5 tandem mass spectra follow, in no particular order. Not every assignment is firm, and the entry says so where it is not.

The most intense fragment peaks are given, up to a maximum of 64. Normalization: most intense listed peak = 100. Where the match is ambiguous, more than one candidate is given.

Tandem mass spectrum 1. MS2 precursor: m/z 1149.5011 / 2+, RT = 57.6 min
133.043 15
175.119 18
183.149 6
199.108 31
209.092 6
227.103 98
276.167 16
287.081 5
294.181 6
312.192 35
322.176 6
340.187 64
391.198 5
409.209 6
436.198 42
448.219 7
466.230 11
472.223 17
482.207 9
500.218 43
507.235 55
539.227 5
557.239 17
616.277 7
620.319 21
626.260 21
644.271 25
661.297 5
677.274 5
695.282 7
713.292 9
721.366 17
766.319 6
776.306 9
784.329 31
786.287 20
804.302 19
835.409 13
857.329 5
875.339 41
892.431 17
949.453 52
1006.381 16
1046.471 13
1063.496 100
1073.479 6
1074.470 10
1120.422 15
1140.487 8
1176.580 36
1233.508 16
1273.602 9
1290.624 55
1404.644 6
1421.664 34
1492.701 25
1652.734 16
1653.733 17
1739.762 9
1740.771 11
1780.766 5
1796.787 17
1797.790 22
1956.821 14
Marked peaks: y1 175.119 | y2 276.167 | y3 436.198 | y4 507.235 | y5 620.319 | y6 721.366 | y7 835.409 | y8 892.431 | y9 949.453 | y10 1063.496 | y11 1176.580 | y12 1290.624 | y13 1421.664 | y14 1492.701 | y15 1652.734 | y16 1739.762 | y17 1796.787 | y18 1956.821 | y10-NH3 1046.471 | y12-NH3 1273.602 | y13-NH3 1404.644 | prec-H2O²⁺ 1140.487 | imm C(cam) 133.043 | y15 isotope 1653.733 | y16 isotope 1740.771 | y17 isotope 1797.790
Peptide candidates:
#1 [Acetyl]-EGIC[Carbamidomethyl]GSC[Carbamidomethyl]AMNINGGNTLAC[Carbamidomethyl]TR [very likely, 90%]
Share of listed intensity explained: 50%; Measured neutral mass: 2296.988 Da

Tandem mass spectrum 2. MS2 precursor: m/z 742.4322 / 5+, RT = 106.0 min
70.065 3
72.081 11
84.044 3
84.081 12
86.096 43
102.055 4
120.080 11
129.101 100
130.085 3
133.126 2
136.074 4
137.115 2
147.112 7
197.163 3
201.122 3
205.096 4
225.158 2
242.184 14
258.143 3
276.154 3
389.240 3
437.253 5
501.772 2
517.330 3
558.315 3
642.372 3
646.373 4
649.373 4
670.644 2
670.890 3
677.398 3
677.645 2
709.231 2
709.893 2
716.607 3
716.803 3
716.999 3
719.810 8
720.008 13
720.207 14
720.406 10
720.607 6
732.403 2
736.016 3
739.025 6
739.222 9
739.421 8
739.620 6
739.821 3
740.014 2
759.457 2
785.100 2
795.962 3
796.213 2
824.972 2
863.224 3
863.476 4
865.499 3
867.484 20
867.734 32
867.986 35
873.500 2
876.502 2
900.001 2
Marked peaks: y1 147.112 | y2 276.154 | y3 389.240 | y4 517.330 | y5 646.373 | y6 759.457 | y7 873.500 | y7²⁺ 437.253 | y8²⁺ 501.772 | y9²⁺ 558.315 | y31⁵⁺ 719.810 | b2 242.184 | y1-H2O 129.101 | y1-NH3 130.085 | y2-H2O 258.143 | y11-H2O²⁺ 649.373 | b2-NH3 225.158 | prec-NH3⁵⁺ 739.025 | imm V 72.081 | imm E-H2O 84.044 | imm K-NH3 84.081 | imm L/I 86.096 | imm E 102.055 | y31⁵⁺ isotope 720.008 | y31⁵⁺ 2nd isotope 720.207 | y31⁵⁺ 3rd isotope 720.406 | prec-NH3⁵⁺ isotope 739.222 | prec-NH3⁵⁺ 2nd isotope 739.421 | prec-NH3⁵⁺ 3rd isotope 739.620
Peptide candidates:
#1 LKGDDLQAIKKELTQIKQKVDSLLENLEKIEK [very likely, 90%]
Share of listed intensity explained: 63%; Measured neutral mass: 3707.125 Da

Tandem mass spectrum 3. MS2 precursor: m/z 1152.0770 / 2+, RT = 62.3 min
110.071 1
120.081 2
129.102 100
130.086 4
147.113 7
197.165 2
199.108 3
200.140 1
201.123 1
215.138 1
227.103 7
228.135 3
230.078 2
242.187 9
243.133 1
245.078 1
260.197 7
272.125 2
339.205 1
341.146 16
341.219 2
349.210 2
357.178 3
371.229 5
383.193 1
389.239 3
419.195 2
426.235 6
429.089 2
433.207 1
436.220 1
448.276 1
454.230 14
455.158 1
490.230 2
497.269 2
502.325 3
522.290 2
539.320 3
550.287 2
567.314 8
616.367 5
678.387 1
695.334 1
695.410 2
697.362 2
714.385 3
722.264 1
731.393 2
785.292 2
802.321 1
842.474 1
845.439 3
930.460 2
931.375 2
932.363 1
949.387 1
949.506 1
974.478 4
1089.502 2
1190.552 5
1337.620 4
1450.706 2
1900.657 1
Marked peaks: y1 147.113 | y2 260.197 | y3 389.239 | y4 502.325 | y5 616.367 | y6 731.393 | y7 845.439 | y8 974.478 | y9 1089.502 | y10 1190.552 | y11 1337.620 | y12 1450.706 | b2 272.125 | b4 497.269 | y1-H2O 129.102 | y1-NH3 130.086 | y2-H2O 242.187 | y3-H2O 371.229 | b3-NH3 383.193 | b8-NH3 949.506 | int. PEN 341.146 | int. NLL 341.219 | int. ENL 357.178 | int. PENL 454.230 | int. PENLL 567.314 | int. PENLLF 714.385 | imm F 120.081
Peptide candidates:
#1 [Carbamyl]-DLKPENLLFTDENDNLEIK [near certain, 99%]
Share of listed intensity explained: 76%; Measured neutral mass: 2302.139 Da

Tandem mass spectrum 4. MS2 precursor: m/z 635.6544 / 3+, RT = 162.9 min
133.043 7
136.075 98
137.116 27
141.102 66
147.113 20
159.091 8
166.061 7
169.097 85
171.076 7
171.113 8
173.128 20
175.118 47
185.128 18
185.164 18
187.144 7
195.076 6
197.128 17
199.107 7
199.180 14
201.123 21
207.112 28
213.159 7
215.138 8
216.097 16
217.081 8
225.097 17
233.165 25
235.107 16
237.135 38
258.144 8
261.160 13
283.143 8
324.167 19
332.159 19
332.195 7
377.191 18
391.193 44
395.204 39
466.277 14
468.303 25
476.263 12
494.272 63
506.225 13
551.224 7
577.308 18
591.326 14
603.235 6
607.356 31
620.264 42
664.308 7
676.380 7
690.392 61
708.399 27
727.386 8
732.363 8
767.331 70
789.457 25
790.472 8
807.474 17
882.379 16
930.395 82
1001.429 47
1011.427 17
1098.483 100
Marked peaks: y1 175.118 | y3 391.193 | y4 506.225 | y5 620.264 | y6 767.331 | y7 930.395 | y8 1001.429 | y9 1098.483 | b2 237.135 | b3 324.167 | b4 395.204 | b5 494.272 | b6 607.356 | b7 708.399 | b8 807.474 | y5-NH3 603.235 | b4-H2O 377.191 | b5-H2O 476.263 | b7-H2O 690.392 | b8-H2O 789.457 | a5 466.277 | int. PA-CO 141.102 | int. PA 169.097 | int. AV 171.113 | int. TV-CO 173.128 | int. VI-CO 185.164 | int. IT-CO 187.144 | int. VP 197.128 | int. TV 201.123 | int. AY-CO 207.112 | int. VI 213.159 | int. IT 215.138 | int. SQ[Deamidated] 217.081 | int. HS 225.097 | int. AY 235.107 | int. SAV 258.144 | int. PAY 332.159 | imm Y 136.075
Peptide candidates:
#1 VHSAVITVPAYFNDSQ[Deamidated]R [near certain, 99%]
Share of listed intensity explained: 80%; Measured neutral mass: 1903.941 Da

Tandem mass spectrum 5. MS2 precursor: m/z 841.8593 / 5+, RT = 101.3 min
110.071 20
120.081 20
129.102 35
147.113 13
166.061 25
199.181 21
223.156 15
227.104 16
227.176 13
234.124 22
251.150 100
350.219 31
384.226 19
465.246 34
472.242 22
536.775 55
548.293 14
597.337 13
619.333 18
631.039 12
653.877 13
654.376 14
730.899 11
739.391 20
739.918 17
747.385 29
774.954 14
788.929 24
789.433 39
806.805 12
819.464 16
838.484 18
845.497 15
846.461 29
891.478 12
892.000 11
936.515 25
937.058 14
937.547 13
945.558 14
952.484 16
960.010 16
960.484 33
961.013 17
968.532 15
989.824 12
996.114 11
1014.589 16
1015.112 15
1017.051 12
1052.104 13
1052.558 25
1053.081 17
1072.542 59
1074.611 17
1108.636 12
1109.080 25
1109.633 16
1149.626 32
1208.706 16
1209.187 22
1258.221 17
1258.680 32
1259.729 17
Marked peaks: y1 147.113 | y6 747.385 | y9 1072.542 | y9²⁺ 536.775 | b2 251.150 | b3 350.219 | b4 465.246 | b13²⁺ 739.391 | b14²⁺ 788.929 | y1-H2O 129.102 | b17-H2O²⁺ 936.515 | a2 223.156 | int. LGNV 384.226 | imm H 110.071 | imm F 120.081 | b14²⁺ isotope 789.433
Peptide candidates:
#1 LHVDPENFKLLGNVLVTVLAIHFGKEFTPEVQASWQK selected as M+1 [likely, 65%]
#2 LHVDPEN[Deamidated]FKLLGNVLVTVLAIHFGKEFTPEVQASWQK [long shot, 15%]
#3 LHVDPENFKLLGN[Deamidated]VLVTVLAIHFGKEFTPEVQASWQK [long shot, 10%]
Measured neutral mass: 4204.260 Da (M+1 peak)

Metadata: Species: Homo sapiens. Digestion enzyme: trypsin. Ions fragmented via HCD.